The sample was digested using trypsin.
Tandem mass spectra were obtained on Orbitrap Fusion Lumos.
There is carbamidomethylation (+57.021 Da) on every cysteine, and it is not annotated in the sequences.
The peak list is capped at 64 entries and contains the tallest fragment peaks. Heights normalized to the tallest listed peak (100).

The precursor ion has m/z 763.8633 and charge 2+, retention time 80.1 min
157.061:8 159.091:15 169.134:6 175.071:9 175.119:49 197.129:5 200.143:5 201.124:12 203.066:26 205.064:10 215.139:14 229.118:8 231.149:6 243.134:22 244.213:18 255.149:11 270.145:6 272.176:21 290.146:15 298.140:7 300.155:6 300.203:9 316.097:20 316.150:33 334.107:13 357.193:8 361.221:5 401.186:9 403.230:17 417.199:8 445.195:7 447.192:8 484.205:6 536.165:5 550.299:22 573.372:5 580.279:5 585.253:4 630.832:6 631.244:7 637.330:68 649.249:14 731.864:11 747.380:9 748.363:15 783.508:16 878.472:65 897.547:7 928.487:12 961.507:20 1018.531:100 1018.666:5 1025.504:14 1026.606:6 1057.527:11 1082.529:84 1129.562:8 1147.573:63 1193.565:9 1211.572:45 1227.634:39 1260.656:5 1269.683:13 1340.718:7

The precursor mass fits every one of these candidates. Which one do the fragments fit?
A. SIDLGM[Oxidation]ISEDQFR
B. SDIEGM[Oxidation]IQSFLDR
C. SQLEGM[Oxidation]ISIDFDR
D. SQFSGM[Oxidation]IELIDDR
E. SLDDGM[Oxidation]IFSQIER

SDIEGM[Oxidation]IQSFLDR, listed as B. Matched b and y ions stand at 4 for A, 13 for B, 2 for C, 2 for D and 4 for E.

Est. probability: 0.99
Marked peaks: 175.071: a2, 175.119: y1, 201.124: int DI-CO, 203.066: b2, 205.064: int GM[Oxidation], 215.139: int IE-CO, 229.118: int DI, 243.134: int IE, 290.146: y2, 298.140: b3-H2O, 300.155: int IEG, 316.097: int EGM[Oxidation]-H2O, 316.150: b3, 334.107: int EGM[Oxidation], 403.230: y3, 417.199: a4, 445.195: b4, 447.192: int IEGM[Oxidation], 484.205: b5-H2O, 550.299: y4, 585.253: b6-CH4SO, 631.244: b6-H2O, 637.330: y5, 649.249: b6, 731.864: p-CH4SO 2+, 747.380: y6-H2O, 748.363: y6-NH3, 878.472: y7, 961.507: y8-CH4SO, 1018.531: y9-CH4SO, 1025.504: y8, 1082.529: y9, 1147.573: y10-CH4SO, 1193.565: y10-H2O, 1211.572: y10, 1260.656: y11-CH4SO